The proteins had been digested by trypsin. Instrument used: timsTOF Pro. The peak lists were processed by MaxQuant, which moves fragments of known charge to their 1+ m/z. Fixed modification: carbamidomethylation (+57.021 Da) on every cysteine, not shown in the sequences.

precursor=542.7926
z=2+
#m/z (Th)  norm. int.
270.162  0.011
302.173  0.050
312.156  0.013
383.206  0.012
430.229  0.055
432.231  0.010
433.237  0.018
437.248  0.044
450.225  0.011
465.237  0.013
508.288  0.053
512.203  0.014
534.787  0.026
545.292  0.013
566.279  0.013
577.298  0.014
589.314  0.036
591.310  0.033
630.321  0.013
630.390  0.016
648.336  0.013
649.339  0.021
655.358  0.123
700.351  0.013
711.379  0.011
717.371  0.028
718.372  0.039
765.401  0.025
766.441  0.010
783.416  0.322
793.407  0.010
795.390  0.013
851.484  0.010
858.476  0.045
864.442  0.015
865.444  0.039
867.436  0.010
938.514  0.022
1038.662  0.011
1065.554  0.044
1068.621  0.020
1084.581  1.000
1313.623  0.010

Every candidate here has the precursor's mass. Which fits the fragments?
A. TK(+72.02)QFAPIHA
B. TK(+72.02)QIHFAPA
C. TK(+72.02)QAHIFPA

Which one? A, TK(+72.02)QFAPIHA.

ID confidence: 0.90
Peak labels: 302.173: b2, 430.229: b3, 437.248: y4, 508.288: y5, 577.298: b4, 630.321: b5-H2O, 648.336: b5, 655.358: y6, 783.416: y7, 858.476: b7, 1084.581: precursor